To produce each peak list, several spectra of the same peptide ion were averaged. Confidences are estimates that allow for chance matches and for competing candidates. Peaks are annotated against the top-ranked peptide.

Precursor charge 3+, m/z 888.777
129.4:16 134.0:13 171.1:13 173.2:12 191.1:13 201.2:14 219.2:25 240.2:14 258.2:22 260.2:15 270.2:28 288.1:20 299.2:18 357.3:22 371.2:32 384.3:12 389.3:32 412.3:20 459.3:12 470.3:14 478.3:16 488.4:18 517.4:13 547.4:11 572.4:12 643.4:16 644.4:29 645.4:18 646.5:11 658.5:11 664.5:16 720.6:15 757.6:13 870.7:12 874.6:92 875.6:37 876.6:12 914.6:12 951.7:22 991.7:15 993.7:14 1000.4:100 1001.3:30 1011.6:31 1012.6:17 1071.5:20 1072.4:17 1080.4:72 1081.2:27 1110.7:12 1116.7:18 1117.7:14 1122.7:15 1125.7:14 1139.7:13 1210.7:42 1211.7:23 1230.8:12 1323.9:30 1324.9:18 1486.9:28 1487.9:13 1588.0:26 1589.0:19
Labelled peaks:
| m/z | ion |
|---|---|
| 260.2 | y2 |
| 517.4 | y4 |
| 664.5 | y5 |
| 874.6 | y7 |
| 1011.6 | y8 |
| 1139.7 | y9 |
| 1210.7 | y10 |
| 1323.9 | y11 |
| 1486.9 | y12 |
| 1588.0 | y13 |
| 951.7 | y16^2 |
| 1000.4 | y17^2 |
| 1080.4 | y18^2 |
| 720.6 | y18^3 |
| 219.2 | b2 |
| 371.2 | y3-17 |
| 993.7 | y8-18 |
| 1122.7 | y9-17 |
| 201.2 | b2-18 |
| 288.1 | b3-18 |
| 488.4 | b5-18 |
| 191.1 | a2 |
| 478.3 | a5 |
| 389.3 | b4-18 or y6^2 |
| 875.6 | y7+i |
| 1012.6 | y8+i |
| 1211.7 | y10+i |
| 1324.9 | y11+i |
| 1487.9 | y12+i |
| 1589.0 | y13+i |
Call: MSSTVC[Carbamidomethyl]PSNLTYLAQHPLFEQIK - firm
Modifications: carbamidomethylation on C6
Explained intensity: 60%
Residues whose order the peaks leave open: M1-S2, S3-V5, S8-L10, P17-L18, E20-Q21, I22-K23

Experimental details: Organism(s): Zea mays. For these spectra the fragmentation method was HCD. Fragment m/z values are accurate only to about 0.5.